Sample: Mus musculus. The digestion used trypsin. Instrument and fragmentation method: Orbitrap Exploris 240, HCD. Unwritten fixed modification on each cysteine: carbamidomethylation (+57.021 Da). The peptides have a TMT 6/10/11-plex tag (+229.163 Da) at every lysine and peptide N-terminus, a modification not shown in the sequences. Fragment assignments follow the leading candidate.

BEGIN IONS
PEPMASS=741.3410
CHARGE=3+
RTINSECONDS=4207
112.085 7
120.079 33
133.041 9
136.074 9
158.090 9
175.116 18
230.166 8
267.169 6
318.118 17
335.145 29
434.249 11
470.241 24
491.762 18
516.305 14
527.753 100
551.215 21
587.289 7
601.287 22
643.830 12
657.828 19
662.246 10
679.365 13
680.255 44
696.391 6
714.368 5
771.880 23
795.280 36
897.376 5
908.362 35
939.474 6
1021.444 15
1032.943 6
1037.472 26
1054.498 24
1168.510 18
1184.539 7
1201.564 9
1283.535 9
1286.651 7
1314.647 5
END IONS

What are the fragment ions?
527.753 → b6^2
680.255 → y5
795.280 → y6
908.362 → y7
120.079 → immonium F
335.145 → y2
1037.472 → b6-NH3
1054.498 → b6
470.241 → b5^2
771.880 → b10^2
601.287 → b7^2
551.215 → y4
657.828 → b8^2
1168.510 → y9
175.116 → y1
318.118 → y2-NH3
1021.444 → y8
516.305 → b2-NH3
679.365 → b3-NH3
662.246 → y5-H2O
133.041 → immonium C(cam)
158.090 → y1-NH3
136.074 → immonium Y
1283.535 → y10
1201.564 → b7
230.166 → tag ion
1286.651 → a8
1184.539 → b7-NH3
112.085 → immonium R-NH3
696.391 → b3
267.169 → b2^2
939.474 → b5
1314.647 → b8
714.368 → b9^2

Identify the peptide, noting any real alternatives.
FRYQDDFLLDESECR [0.99]

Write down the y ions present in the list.
y1, y2, y4, y5, y6, y7, y8, y9 and y10.